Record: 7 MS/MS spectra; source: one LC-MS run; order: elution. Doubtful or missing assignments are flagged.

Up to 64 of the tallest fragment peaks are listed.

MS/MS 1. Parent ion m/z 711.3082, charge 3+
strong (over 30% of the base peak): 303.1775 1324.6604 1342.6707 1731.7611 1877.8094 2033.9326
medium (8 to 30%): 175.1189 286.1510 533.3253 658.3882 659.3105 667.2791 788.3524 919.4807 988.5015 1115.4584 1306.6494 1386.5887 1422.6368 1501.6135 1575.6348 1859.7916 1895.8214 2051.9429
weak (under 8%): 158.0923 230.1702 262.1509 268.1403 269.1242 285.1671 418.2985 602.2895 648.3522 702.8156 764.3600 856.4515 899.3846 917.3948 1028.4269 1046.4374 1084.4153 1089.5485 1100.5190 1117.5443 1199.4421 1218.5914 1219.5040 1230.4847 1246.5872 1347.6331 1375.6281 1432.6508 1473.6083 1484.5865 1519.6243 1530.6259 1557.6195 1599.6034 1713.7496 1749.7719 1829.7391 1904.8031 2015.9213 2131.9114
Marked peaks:
158.0923 → y1-NH3
175.1189 → y1
285.1671 → y2-H2O
286.1510 → y2-NH3
303.1775 → y2
418.2985 → b1
533.3253 → b2
648.3522 → b3
899.3846 → y8-H3PO4
919.4807 → b5
988.5015 → b6-H2O
1028.4269 → y9-H3PO4
1115.4584 → y10-H3PO4
1117.5443 → b7-H2O
1230.4847 → y11-H3PO4
1246.5872 → b8-H2O
1375.6281 → b9-H2O
1386.5887 → y12-H3PO4
1432.6508 → b10-H2O
1501.6135 → y13-H3PO4
1599.6034 → y13
1731.7611 → b13-H3PO4
1829.7391 → b13
2131.9114 → p
Leading candidate: [TMTpro]-IDDRDSEEEGPS[Phospho]N[Deamidated]QR
Match probability: 60%
Precursor neutral mass: 2130.903 Da

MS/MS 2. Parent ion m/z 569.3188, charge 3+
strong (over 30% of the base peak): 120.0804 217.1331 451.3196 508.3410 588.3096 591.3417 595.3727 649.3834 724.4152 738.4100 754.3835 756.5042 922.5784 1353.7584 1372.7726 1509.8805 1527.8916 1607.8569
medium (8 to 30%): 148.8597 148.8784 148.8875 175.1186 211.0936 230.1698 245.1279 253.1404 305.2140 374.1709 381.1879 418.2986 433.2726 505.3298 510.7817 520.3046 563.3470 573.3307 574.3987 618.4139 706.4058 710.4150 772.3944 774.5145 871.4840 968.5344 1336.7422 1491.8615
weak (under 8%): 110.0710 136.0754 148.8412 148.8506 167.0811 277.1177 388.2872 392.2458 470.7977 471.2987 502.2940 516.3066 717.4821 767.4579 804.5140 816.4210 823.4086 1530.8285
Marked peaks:
120.0804 → immonium F
305.2140 → cleaved tag
374.1709 → internal-PFE
433.2726 → b1
451.3196 → y1
502.2940 → b2-H2O
508.3410 → y2
520.3046 → b2
563.3470 → a3
573.3307 → b3-H2O
591.3417 → b3
595.3727 → y3
706.4058 → y4-H2O
710.4150 → a4
724.4152 → y4
738.4100 → b4
871.4840 → y5
968.5344 → y6
Leading candidate: [TMTpro]-QSAFPFESGK[TMTpro]
Match probability: 99%
Modified residues: a TMTpro tag on the N-terminus and a TMTpro tag on K10
Monoisotopic mass: 1704.9332 Da
Organism: Mus musculus
Precursor neutral mass: 1704.935 Da

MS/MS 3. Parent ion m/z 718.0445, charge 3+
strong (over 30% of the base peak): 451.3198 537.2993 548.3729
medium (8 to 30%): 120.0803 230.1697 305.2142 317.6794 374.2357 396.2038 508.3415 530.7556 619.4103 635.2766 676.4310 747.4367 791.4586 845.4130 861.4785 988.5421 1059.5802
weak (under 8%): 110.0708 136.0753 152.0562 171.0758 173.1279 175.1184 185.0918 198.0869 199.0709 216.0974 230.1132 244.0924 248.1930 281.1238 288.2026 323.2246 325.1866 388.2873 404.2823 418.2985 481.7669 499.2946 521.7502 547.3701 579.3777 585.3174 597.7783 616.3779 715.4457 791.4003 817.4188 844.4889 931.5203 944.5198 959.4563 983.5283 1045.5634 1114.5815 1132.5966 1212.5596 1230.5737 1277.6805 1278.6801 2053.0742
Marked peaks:
136.0753 → immonium Y
198.0869 → internal-NT-H2O
216.0974 → internal-NT
244.0924 → internal-N[Deamidated]GA
305.2142 → cleaved tag
325.1866 → internal-PLN
451.3198 → y1
537.2993 → b2-H3PO4
548.3729 → y2
619.4103 → y3
635.2766 → b2
676.4310 → y4
747.4367 → b4-H3PO4
791.4586 → y5
817.4188 → a4
845.4130 → b4
861.4785 → b5-H3PO4
959.4563 → b5
1230.5737 → b8-H2O
Leading candidate: [TMTpro]-S[Phospho]YPLNTTSLN[Deamidated]GAPK[TMTpro]
Match probability: 90%
Modified residues: a TMTpro tag on the N-terminus, phosphorylation on S1, deamidation on N10 and a TMTpro tag on K14
Monoisotopic mass: 2151.1110 Da
Organism: Mus musculus
Precursor neutral mass: 2151.112 Da

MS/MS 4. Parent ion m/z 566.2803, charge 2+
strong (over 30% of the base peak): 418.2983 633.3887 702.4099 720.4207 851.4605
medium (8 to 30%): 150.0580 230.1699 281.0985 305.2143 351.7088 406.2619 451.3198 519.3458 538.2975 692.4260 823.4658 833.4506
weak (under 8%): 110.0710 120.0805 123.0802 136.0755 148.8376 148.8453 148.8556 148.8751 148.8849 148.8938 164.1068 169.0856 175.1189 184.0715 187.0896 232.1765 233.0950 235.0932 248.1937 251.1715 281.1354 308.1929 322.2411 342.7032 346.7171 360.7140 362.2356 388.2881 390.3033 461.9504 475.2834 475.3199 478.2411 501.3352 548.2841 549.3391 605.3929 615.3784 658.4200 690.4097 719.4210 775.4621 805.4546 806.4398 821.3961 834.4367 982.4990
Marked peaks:
150.0580 → y1
281.0985 → y2
305.2143 → cleaved tag
390.3033 → a1
418.2983 → b1
501.3352 → b2-H2O
519.3458 → b2
605.3929 → a3
615.3784 → b3-H2O
633.3887 → b3
692.4260 → a4
702.4099 → b4-H2O
720.4207 → b4
823.4658 → a5
833.4506 → b5-H2O
834.4367 → b5-NH3
851.4605 → b5
982.4990 → b6
Leading candidate: [TMTpro]-LTNSMMM
Match probability: 99%
Modified residues: a TMTpro tag on the N-terminus
Monoisotopic mass: 1130.5459 Da
Organism: Mus musculus
Precursor neutral mass: 1130.546 Da

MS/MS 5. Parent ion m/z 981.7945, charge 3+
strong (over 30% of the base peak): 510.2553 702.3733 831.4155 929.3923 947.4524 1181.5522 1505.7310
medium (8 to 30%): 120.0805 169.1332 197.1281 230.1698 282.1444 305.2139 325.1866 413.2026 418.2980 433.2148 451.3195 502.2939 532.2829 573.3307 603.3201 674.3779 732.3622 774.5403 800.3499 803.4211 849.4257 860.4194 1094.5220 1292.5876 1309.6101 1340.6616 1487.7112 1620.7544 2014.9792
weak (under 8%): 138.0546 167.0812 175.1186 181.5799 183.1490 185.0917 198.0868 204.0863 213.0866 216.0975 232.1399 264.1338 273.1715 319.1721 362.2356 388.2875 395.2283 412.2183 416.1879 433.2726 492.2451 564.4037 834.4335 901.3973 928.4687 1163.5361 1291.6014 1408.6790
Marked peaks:
120.0805 → immonium F
167.0812 → internal-PS-H2O
169.1332 → internal-PV-CO
175.1186 → y1
185.0917 → internal-PS
197.1281 → internal-PV
198.0868 → internal-QS-H2O
213.0866 → internal-DP
216.0975 → internal-QS
232.1399 → y2
264.1338 → internal-PPS-H2O
282.1444 → internal-PPS
305.2139 → cleaved tag
319.1721 → y3
325.1866 → internal-PVQ
362.2356 → b1
395.2283 → internal-PPSL
412.2183 → internal-PVQS
413.2026 → internal-PSLD
416.1879 → y4-NH3
433.2148 → y4
433.2726 → b2
502.2939 → b3-H3PO4
510.2553 → internal-PPSLD
532.2829 → y5
573.3307 → b4-H3PO4
603.3201 → y6
702.3733 → b5-H3PO4
732.3622 → y7
800.3499 → b5
831.4155 → b6-H3PO4
860.4194 → y8
901.3973 → a6
928.4687 → b7-H3PO4
929.3923 → b6
947.4524 → y9
1094.5220 → y10
1163.5361 → y11-H2O
1181.5522 → y11
1291.6014 → y12-H2O
1292.5876 → y12-NH3
1309.6101 → y12
1340.6616 → b11-H3PO4
1408.6790 → y13
1487.7112 → y14-H2O
1505.7310 → y14
1620.7544 → y15
2014.9792 → y19
Leading candidate: [TMTpro]-GAS[Phospho]AEEPPSLDPVQSFSQEAVNSGR
Match probability: 99%
Modified residues: a TMTpro tag on the N-terminus and phosphorylation on S3
Monoisotopic mass: 2942.3620 Da
Organism: Mus musculus
Precursor neutral mass: 2942.362 Da

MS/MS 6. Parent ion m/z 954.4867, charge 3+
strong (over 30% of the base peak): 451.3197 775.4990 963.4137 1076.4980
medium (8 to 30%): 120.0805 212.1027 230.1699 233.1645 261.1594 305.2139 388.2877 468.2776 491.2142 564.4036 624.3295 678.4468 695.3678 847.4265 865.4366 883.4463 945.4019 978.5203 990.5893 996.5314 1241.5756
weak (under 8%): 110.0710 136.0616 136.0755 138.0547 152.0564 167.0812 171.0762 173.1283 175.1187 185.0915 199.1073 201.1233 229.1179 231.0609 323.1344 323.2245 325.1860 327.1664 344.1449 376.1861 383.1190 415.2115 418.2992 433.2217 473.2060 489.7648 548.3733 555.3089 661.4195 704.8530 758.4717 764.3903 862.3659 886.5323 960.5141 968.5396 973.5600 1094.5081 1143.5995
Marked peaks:
120.0805 → immonium F
136.0755 → immonium Y
173.1283 → internal-TV-CO
201.1233 → internal-TV
212.1027 → internal-PN
229.1179 → internal-LD
231.0609 → internal-DD
233.1645 → internal-IF-CO
261.1594 → internal-IF
305.2139 → cleaved tag
325.1860 → internal-PNL
344.1449 → internal-LDD
376.1861 → internal-FLD
451.3197 → y1
468.2776 → b1
491.2142 → internal-FLDD
555.3089 → b2
564.4036 → y2
624.3295 → b3-H2O
661.4195 → y3-NH3
678.4468 → y3
758.4717 → y4-NH3
775.4990 → y4
886.5323 → y5-NH3
973.5600 → y6-NH3
990.5893 → y6
1076.4980 → b7-H2O
1094.5081 → b7
1241.5756 → b8
Leading candidate: [TMTpro]-YSSC[Trioxidation]STIFLDDSTVSQPNLK[TMTpro]
Match probability: 40%
Precursor neutral mass: 2860.438 Da

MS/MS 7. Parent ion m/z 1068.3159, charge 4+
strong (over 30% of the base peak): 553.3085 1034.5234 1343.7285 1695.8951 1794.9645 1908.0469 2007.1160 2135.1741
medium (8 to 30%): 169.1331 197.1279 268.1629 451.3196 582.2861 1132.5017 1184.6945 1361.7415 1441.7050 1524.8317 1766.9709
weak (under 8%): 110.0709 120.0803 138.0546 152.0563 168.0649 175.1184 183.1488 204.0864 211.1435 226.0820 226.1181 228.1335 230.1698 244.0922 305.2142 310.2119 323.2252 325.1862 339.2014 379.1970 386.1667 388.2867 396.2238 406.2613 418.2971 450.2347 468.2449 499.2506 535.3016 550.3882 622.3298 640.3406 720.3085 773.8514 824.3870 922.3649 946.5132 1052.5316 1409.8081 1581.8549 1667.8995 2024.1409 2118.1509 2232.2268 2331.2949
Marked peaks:
169.1331 → internal-VP-CO
175.1184 → y1
183.1488 → internal-PL-CO
197.1279 → internal-VP
211.1435 → internal-PL
226.1181 → internal-PQ
228.1335 → internal-VQ
244.0922 → internal-QN[Deamidated]
268.1629 → internal-PVA
305.2142 → cleaved tag
310.2119 → internal-IPV
325.1862 → internal-VPQ
339.2014 → internal-PVAA
379.1970 → internal-SPPP
386.1667 → internal-N[Deamidated]GNV
396.2238 → internal-QPVA
406.2613 → b1
468.2449 → internal-PVAAE
535.3016 → b2
553.3085 → y5
582.2861 → internal-PVAAEN
622.3298 → y6-H2O
640.3406 → y6
824.3870 → y8-H3PO4
922.3649 → y8
1034.5234 → y10-H3PO4
1132.5017 → y10
1184.6945 → b8
1343.7285 → y13-H3PO4
1409.8081 → b10
1441.7050 → y13
1524.8317 → b11
1581.8549 → b12
1667.8995 → a13
1695.8951 → b13
1766.9709 → b31-H3PO4++
1794.9645 → b14
1908.0469 → b15
2007.1160 → b16
2118.1509 → b17-NH3
2135.1741 → b17
2232.2268 → b18
2331.2949 → b19
Leading candidate: [TMTpro]-TEPLRPSVPQN[Deamidated]GNVLVQPVAAENIPVIPLS[Phospho]DSPPPSR
Match probability: 85%
Modified residues: a TMTpro tag on the N-terminus, deamidation on N11 and phosphorylation on S30
Monoisotopic mass: 4269.2371 Da
Organism: Mus musculus
Precursor neutral mass: 4269.234 Da

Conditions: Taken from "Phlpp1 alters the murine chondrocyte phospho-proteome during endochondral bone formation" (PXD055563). The sample comes from Mus musculus. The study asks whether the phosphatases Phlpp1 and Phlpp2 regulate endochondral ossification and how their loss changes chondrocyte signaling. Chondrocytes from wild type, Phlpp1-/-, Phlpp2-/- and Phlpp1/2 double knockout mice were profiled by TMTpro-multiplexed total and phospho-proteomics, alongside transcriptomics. Sample conditions: material: chondrocytes; extract: phosphopeptide enriched (Fe-NTA); fraction: 10. The peptides result from digestion with trypsin. Note that the instrument was Orbitrap Fusion Lumos.